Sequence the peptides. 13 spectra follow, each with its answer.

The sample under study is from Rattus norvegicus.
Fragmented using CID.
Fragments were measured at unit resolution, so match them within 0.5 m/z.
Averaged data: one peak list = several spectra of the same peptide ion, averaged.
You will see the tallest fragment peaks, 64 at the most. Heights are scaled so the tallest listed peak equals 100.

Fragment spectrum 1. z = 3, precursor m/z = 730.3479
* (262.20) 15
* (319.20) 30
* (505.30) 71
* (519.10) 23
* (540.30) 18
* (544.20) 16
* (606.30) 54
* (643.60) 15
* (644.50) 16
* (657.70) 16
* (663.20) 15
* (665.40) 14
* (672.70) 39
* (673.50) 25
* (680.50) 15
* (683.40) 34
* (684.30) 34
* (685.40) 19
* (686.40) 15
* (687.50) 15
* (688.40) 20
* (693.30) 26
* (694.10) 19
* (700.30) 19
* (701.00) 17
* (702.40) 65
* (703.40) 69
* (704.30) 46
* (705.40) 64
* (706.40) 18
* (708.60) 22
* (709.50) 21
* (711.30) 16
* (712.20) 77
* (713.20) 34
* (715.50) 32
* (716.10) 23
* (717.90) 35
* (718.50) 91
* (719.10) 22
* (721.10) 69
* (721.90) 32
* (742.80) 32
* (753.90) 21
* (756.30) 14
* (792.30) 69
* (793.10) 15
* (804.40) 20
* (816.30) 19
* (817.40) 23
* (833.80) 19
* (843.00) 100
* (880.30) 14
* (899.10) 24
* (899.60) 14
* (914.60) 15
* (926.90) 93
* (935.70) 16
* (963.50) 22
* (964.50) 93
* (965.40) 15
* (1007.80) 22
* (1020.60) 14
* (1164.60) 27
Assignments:
ion	m/z
y2	262.20
y3	319.20
y4	505.30
y5	606.30
y6	705.40
y7	804.40
y14++	753.90
b8	683.40
b15++	693.30
b16++	742.80
b17++	792.30
b18++	843.00
b20++	964.50
y6-NH3	688.40
y17-H2O++	899.60
b15-H2O++	684.30
y6 isotope	706.40
Candidate sequences: {"GDSGGPLVC[Carbamidomethyl]GDAVEAVVTWGSR": 0.90}
Matched intensity: 35% | Protein: Complement factor D (Cfd, P32038) | Location: 207-228 | Species: Rattus norvegicus

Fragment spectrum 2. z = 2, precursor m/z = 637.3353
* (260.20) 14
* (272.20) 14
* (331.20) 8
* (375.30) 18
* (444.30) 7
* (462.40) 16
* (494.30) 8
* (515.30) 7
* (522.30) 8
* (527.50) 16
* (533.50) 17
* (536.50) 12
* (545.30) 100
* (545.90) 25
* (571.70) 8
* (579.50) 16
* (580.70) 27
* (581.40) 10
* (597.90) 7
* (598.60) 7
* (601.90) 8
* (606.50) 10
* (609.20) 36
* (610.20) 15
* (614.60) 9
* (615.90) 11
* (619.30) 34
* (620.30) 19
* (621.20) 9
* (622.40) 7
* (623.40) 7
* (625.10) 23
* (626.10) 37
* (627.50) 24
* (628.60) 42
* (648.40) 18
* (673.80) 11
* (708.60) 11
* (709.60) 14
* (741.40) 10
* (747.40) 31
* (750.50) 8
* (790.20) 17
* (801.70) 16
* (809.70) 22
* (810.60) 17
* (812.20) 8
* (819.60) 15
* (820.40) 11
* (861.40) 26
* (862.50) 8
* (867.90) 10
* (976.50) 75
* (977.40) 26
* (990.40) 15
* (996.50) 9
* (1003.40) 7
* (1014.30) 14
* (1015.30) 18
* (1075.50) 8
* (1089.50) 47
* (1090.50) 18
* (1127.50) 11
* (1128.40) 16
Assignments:
ion	m/z
y2	260.20
y3	375.30
y4	462.40
y5	533.50
y6	648.40
y7	747.40
y8	861.40
y9	976.50
y10	1089.50
y10++	545.30
y11++	601.90
b5	527.50
b6	626.10
b7	741.40
b11	1127.50
y4-H2O	444.30
y5-H2O	515.30
b10-H2O	996.50
prec-H2O++	628.60
y8 isotope	862.50
y9 isotope	977.40
y10 isotope	1090.50
Candidate sequences: {"ALLDNVDASDLK": 0.99}
Matched intensity: 49% | Protein: Ral GTPase-activating protein subunit alpha-2 (Ralgapa2, P86411) | Location: 33-44 | Species: Rattus norvegicus

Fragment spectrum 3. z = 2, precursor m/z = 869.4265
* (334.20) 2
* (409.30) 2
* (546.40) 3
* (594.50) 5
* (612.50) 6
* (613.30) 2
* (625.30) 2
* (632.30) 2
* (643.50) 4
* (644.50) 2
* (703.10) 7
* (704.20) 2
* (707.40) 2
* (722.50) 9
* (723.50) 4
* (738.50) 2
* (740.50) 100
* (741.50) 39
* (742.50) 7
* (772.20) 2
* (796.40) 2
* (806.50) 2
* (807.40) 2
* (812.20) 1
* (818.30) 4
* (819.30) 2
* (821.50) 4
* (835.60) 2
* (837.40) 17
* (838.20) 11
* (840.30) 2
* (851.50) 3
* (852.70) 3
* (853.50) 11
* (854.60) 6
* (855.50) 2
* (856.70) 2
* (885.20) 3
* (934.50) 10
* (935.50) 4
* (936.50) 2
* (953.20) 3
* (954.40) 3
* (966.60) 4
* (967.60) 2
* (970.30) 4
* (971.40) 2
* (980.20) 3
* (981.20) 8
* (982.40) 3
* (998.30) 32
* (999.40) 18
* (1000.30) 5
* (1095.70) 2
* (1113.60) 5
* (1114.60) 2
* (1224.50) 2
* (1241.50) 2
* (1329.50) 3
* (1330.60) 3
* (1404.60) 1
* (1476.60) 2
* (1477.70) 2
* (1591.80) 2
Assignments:
ion	m/z
y3	409.30
y4	546.40
y5	643.50
y6	740.50
y7	853.50
y8	966.60
y9	1113.60
y11++	703.10
b2	334.20
b7	998.30
b10	1329.50
b12	1591.80
y6-H2O	722.50
y5 isotope	644.50
y6 isotope	741.50
y7 isotope	854.60
y8 isotope	967.60
b7 isotope	999.40
y9 isotope	1114.60
b10 isotope	1330.60
Candidate sequences: {"FWYQM[Oxidation]ILPPHFDK": 0.99}
Matched intensity: 63% | Protein: Dipeptidyl peptidase 4 (Dpp4, P14740) | Location: 525-537 | Species: Rattus norvegicus

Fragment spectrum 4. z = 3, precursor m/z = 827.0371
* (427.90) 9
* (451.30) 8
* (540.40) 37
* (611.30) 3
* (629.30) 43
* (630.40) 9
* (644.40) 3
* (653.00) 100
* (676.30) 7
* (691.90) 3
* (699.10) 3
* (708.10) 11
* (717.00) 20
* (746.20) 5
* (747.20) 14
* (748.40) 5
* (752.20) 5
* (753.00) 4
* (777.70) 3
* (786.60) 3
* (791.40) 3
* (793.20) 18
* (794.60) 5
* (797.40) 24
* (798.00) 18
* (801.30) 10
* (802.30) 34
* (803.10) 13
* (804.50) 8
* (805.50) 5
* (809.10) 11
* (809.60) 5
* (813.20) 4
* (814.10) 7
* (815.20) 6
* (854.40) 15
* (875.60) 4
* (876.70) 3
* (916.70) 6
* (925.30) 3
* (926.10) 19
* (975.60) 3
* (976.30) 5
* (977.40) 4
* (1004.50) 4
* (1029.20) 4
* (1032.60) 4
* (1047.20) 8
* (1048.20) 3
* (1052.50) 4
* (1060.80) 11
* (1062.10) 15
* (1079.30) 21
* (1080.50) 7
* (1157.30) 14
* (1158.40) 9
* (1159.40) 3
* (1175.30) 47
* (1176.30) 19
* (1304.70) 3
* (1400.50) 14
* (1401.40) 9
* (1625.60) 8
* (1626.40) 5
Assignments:
ion	m/z
y6	629.30
y8	854.40
y8++	427.90
y10++	540.40
y12	1304.70
y12++	653.00
y13++	717.00
y18++	975.60
y19++	1032.60
b8	746.20
b10	976.30
b11	1047.20
b12	1175.30
b14	1400.50
b16	1625.60
b16++	813.20
b18++	926.10
y6-H2O	611.30
b12-H2O	1157.30
b14-H2O++	691.90
y6 isotope	630.40
b11 isotope	1048.20
b12-H2O isotope	1158.40
b12 isotope	1176.30
b14 isotope	1401.40
b16 isotope	1626.40
Candidate sequences: {"DGGGENTDTEAQPQPQPQPPSSNK": 0.90}
Matched intensity: 57%

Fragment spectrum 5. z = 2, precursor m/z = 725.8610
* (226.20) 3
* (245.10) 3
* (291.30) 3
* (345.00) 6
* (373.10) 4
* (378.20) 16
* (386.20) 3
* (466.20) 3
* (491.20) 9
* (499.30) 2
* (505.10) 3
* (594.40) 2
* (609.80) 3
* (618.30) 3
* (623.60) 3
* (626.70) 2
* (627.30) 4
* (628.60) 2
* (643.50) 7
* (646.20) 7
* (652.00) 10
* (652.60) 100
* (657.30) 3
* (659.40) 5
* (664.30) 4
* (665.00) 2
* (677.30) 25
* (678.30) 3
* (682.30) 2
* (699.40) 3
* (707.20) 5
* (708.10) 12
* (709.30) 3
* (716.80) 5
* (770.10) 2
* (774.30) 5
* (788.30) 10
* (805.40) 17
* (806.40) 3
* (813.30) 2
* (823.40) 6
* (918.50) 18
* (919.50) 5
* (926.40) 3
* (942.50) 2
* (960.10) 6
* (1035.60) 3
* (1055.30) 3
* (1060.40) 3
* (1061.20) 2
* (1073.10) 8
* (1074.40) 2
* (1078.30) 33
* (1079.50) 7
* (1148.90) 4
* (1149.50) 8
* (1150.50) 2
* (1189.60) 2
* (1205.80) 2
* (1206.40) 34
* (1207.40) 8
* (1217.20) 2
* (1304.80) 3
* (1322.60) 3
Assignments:
ion	m/z
y4	378.20
y5	491.20
y6	677.30
y7	805.40
y8	918.50
y9	1078.30
y10	1149.50
y11	1206.40
y12++	652.60
b2	245.10
b4	373.10
b6	646.20
b7	774.30
y6-H2O	659.40
y7-NH3	788.30
y9-H2O	1060.40
b8-H2O	942.50
b9-H2O	1055.30
a4	345.00
a5	505.10
prec-H2O++	716.80
y6 isotope	678.30
y7 isotope	806.40
y8 isotope	919.50
y9 isotope	1079.50
y10 isotope	1150.50
y11 isotope	1207.40
Candidate sequences: {"FPGAC[Carbamidomethyl]LQWLSGSK": 0.99}
Matched intensity: 71% | Protein: Cytochrome P450 4A14 (Cyp4a14, P20817) | Location: 79-91 | Species: Rattus norvegicus

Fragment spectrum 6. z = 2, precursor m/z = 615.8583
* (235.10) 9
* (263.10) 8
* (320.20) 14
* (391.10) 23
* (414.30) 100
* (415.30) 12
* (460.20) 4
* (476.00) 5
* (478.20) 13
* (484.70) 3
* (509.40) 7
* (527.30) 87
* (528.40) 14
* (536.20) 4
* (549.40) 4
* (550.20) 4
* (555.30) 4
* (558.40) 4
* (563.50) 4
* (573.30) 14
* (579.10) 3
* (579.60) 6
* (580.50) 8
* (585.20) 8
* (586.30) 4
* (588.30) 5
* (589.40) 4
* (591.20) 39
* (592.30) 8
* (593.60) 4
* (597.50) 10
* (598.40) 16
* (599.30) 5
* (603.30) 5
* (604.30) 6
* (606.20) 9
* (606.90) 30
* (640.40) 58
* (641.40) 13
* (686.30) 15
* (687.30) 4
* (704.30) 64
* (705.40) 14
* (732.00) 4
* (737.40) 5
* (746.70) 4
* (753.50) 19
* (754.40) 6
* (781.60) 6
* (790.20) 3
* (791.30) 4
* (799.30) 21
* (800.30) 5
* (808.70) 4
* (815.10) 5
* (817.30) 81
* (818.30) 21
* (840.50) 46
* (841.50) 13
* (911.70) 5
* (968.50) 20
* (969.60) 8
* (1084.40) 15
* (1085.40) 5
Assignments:
ion	m/z
y4	414.30
y5	527.30
y6	640.40
y7	753.50
y8	840.50
y10	968.50
y11++	558.40
b2	263.10
b3	320.20
b4	391.10
b5	478.20
b6	591.20
b7	704.30
b8	817.30
b5-H2O	460.20
b6-H2O	573.30
b7-H2O	686.30
b8-H2O	799.30
a2	235.10
prec-H2O++	606.90
y4 isotope	415.30
y5 isotope	528.40
b6 isotope	592.30
y6 isotope	641.40
b7-H2O isotope	687.30
b7 isotope	705.40
y7 isotope	754.40
b8-H2O isotope	800.30
b8 isotope	818.30
y8 isotope	841.50
y10 isotope	969.60
Candidate sequences: {"DFGASLLLPGLK": 0.99}
Matched intensity: 81%

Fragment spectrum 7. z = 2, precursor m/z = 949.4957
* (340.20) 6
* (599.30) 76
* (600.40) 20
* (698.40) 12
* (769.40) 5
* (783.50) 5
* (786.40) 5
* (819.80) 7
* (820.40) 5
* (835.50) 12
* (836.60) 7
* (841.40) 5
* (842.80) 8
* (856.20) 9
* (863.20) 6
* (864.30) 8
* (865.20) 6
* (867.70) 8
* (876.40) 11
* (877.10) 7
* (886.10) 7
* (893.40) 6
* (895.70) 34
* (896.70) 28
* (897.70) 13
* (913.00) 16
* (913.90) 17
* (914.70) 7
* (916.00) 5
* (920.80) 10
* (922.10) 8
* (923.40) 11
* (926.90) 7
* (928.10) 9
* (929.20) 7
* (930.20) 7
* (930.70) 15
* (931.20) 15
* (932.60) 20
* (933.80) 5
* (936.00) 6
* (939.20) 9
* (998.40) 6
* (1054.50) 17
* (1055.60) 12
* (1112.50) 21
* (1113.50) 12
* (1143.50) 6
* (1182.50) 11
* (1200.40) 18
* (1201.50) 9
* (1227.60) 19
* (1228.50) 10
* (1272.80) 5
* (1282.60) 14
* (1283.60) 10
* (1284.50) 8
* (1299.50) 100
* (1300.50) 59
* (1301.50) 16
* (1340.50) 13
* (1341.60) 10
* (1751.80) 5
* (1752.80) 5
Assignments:
ion	m/z
y5	599.30
y6	698.40
y7	835.50
y8	998.40
y9	1112.50
y10	1227.60
y11	1340.50
y14++	864.30
y15++	920.80
b7	786.40
b10	1200.40
b11	1299.50
b14++	819.80
b15	1751.80
b15++	876.40
b7-NH3	769.40
b10-H2O	1182.50
b11-NH3	1282.60
y5 isotope	600.40
y7 isotope	836.60
y9 isotope	1113.50
b10 isotope	1201.50
y10 isotope	1228.50
b11-NH3 isotope	1283.60
b11 isotope	1300.50
y11 isotope	1341.60
b15 isotope	1752.80
Candidate sequences: {"GIC[Carbamidomethyl]NLLDNYHVPELIK": 0.99}
Matched intensity: 57% | Protein: Leucine-rich PPR motif-containing protein, mitochondrial (Lrpprc, Q5SGE0) | Location: 624-639 | Species: Rattus norvegicus

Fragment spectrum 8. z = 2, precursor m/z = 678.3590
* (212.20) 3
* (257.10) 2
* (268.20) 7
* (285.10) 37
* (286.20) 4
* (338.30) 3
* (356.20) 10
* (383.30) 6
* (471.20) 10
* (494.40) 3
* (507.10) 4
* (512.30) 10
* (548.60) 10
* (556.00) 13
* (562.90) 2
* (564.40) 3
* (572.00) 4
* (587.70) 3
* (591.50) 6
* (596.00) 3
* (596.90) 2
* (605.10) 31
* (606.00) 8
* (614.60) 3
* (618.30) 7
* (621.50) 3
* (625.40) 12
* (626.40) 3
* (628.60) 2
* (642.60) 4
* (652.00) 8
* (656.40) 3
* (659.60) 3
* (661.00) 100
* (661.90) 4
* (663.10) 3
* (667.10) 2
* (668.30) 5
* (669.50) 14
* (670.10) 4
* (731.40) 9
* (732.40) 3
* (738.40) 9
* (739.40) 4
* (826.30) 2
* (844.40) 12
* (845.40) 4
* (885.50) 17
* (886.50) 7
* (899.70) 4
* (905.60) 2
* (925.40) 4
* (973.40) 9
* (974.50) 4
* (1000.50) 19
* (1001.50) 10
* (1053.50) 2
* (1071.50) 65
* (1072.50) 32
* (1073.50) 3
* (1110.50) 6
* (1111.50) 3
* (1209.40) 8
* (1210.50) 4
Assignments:
ion	m/z
y3	383.30
y4	512.30
y5	625.40
y6	738.40
y7	885.50
y8	1000.50
y9	1071.50
y10++	605.10
b2	285.10
b3	356.20
b4	471.20
b5	618.30
b6	731.40
b7	844.40
b8	973.40
b9	1110.50
b9++	556.00
y9-H2O	1053.50
b7-H2O	826.30
a2	257.10
prec-H2O++	669.50
y5 isotope	626.40
b6 isotope	732.40
y6 isotope	739.40
b7 isotope	845.40
y7 isotope	886.50
b8 isotope	974.50
y8 isotope	1001.50
y9 isotope	1072.50
b9 isotope	1111.50
Candidate sequences: {"FHADFLLEHVK": 0.99}
Matched intensity: 62%

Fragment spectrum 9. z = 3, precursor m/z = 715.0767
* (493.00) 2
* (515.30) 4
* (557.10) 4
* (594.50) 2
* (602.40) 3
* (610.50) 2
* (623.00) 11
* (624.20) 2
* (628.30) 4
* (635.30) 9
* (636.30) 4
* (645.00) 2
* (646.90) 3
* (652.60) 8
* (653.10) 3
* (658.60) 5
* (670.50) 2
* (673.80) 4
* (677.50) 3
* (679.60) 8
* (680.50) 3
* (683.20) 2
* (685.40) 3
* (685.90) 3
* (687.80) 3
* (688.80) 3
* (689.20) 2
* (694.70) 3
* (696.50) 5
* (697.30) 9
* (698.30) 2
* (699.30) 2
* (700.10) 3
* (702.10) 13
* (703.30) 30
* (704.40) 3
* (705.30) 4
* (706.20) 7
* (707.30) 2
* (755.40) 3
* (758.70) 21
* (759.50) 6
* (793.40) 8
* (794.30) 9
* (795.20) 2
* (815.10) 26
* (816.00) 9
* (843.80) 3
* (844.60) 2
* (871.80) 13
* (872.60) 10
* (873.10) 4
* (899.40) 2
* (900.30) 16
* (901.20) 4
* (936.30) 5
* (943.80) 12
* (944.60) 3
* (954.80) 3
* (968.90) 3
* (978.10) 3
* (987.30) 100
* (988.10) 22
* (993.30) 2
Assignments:
ion	m/z
y11++	623.00
y14++	758.70
y15++	815.10
y16++	871.80
y17++	900.30
y18++	943.80
y19++	987.30
b6	515.30
b7	628.30
b8-H2O	697.30
b8-H2O isotope	698.30
Candidate sequences: {"AVSSGILSALGNLLAQMIEKK": 0.90}
Matched intensity: 45% | Protein: Peroxisomal membrane protein 2 (Pxmp2, Q07066) | Location: 38-58 | Species: Rattus norvegicus

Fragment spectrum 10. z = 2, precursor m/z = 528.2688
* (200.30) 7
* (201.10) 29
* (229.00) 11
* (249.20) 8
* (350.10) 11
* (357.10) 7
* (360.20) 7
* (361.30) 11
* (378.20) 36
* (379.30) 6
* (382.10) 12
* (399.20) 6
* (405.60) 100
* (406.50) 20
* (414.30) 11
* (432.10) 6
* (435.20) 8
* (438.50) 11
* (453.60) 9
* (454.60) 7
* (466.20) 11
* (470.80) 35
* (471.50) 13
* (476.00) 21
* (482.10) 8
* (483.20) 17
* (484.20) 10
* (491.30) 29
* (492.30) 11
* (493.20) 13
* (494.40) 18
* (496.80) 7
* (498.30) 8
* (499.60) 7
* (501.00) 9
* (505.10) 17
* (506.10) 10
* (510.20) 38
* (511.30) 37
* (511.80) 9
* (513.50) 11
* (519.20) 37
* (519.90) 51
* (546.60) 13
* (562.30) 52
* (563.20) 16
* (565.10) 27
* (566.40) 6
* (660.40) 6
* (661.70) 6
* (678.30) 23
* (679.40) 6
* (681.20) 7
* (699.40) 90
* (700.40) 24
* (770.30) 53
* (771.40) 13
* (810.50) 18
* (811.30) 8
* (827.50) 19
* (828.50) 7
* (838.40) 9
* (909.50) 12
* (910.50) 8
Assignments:
ion	m/z
y3	378.20
y4	491.30
y5	562.30
y6	699.40
y7	827.50
y7++	414.30
y8++	470.80
b2	229.00
b3	357.10
b4	494.40
b6	678.30
b7	838.40
b8	909.50
y2-H2O	200.30
y3-H2O	360.20
b6-H2O	660.40
a2 or y2-NH3	201.10
prec-H2O++	519.20
y3 isotope	379.30
y4 isotope	492.30
y5 isotope	563.20
b6 isotope	679.40
y6 isotope	700.40
y7 isotope	828.50
b8 isotope	910.50
Candidate sequences: {"DIQHAIC[Carbamidomethyl]AK": 0.99}
Matched intensity: 44% | Protein: Estradiol 17-beta-dehydrogenase 2 (Hsd17b2, Q62730) | Location: 325-333 | Species: Rattus norvegicus

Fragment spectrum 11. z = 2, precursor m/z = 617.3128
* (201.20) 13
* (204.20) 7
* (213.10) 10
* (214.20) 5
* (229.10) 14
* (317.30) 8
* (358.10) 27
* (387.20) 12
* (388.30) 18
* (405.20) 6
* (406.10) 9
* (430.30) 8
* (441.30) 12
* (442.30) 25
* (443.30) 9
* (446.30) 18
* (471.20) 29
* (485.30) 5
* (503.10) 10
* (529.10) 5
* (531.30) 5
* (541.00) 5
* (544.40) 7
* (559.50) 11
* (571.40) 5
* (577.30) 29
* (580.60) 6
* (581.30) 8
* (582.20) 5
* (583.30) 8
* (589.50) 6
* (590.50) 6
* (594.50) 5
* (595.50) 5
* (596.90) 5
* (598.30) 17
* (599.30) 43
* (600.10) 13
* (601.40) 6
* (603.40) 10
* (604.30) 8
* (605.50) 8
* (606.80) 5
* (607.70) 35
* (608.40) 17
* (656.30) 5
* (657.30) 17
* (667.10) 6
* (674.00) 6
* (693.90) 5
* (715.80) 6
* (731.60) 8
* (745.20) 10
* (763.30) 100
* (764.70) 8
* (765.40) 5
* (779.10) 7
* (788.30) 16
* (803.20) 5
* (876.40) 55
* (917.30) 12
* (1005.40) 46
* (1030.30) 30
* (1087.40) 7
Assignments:
ion	m/z
y2	204.20
y3	317.30
y4	446.30
y5	577.30
y6	763.30
y7	876.40
y8	1005.40
y8++	503.10
b2	229.10
b3	358.10
b4	471.20
b5	657.30
b6	788.30
b7	917.30
b8	1030.30
b9	1087.40
a2	201.20
prec-H2O++	608.40
Candidate sequences: {"DLEIWMELGK": 0.99}
Matched intensity: 52% | Protein: Extracellular superoxide dismutase [Cu-Zn] (Sod3, Q08420) | Location: 48-57 | Species: Rattus norvegicus

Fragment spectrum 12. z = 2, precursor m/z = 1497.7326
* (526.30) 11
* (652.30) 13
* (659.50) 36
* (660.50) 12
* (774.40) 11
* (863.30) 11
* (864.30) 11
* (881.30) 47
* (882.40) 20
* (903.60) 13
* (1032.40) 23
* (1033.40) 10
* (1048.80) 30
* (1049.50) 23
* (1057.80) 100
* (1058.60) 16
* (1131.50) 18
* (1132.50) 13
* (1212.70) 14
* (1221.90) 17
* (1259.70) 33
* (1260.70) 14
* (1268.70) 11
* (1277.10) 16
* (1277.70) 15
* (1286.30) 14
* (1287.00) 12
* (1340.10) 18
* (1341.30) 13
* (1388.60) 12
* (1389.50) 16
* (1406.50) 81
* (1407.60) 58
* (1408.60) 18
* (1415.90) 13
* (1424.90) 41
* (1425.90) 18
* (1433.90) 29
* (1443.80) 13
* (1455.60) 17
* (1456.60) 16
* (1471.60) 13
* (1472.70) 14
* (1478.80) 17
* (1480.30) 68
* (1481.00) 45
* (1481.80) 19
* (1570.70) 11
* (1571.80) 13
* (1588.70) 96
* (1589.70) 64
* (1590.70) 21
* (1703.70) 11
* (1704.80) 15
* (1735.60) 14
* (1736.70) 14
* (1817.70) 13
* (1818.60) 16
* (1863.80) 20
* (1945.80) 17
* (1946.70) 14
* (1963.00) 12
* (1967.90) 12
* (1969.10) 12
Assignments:
ion	m/z
y6	659.50
y7	774.40
y8	903.60
y10	1131.50
y11	1259.70
y14	1588.70
y15	1703.70
y16	1817.70
y19++	1057.80
y22++	1221.90
y23++	1286.30
b5	652.30
b7	881.30
b9	1049.50
b12	1406.50
b15	1735.60
b16	1863.80
b17	1963.00
y14-H2O	1570.70
y14-NH3	1571.80
b7-H2O	863.30
b7-NH3	864.30
b12-NH3	1389.50
y9 or b9-NH3	1032.40
y12 or b12-H2O	1388.60
y17 or b17-NH3	1945.80
y6 isotope	660.50
b7 isotope	882.40
y10 isotope	1132.50
y11 isotope	1260.70
b12 isotope	1407.60
y14 isotope	1589.70
b15 isotope	1736.70
y16 isotope	1818.60
Candidate sequences: {"FFEEVNDPAKNDSLEKVEEDTLQGLK": 0.99}
Matched intensity: 61% | Protein: Very long-chain specific acyl-CoA dehydrogenase, mitochondrial (Acadvl, P45953) | Location: 112-137 | Species: Rattus norvegicus

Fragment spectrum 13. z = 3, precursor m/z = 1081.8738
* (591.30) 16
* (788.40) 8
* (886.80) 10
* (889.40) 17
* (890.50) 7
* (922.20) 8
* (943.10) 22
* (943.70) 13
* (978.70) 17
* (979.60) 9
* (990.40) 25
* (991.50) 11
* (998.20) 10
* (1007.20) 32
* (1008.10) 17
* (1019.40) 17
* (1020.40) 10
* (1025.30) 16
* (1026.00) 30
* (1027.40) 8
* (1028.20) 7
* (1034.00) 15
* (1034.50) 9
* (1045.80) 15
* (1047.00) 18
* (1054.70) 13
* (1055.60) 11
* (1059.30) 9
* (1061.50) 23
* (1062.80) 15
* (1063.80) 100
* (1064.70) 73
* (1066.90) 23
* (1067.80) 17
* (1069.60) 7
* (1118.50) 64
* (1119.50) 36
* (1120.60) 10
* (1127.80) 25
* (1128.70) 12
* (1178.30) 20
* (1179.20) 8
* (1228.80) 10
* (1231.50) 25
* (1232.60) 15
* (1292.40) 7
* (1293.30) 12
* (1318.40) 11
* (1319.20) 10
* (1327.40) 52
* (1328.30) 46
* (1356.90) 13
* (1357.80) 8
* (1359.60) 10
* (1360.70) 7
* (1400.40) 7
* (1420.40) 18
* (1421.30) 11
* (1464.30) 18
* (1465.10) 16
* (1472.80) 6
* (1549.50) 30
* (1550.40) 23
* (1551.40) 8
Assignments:
ion	m/z
y7	788.40
y8	889.40
y9	990.40
y10	1061.50
y11	1118.50
y12	1231.50
y13	1359.60
y14	1472.80
y23++	1327.40
y24++	1420.40
y26+++	1025.30
b5	591.30
b14++	886.80
b15++	943.10
b16++	1007.20
b17++	1063.80
b19++	1127.80
b20++	1178.30
b21++	1228.80
b22++	1292.40
b23++	1356.90
b24++	1400.40
b25++	1464.30
b27++	1549.50
y8 isotope	890.50
y9 isotope	991.50
y11 isotope	1119.50
y12 isotope	1232.60
y13 isotope	1360.70
Candidate sequences: {"GLPHWPQYDQKEEYLQIGATTQQSQGLK": 0.99}
Matched intensity: 55%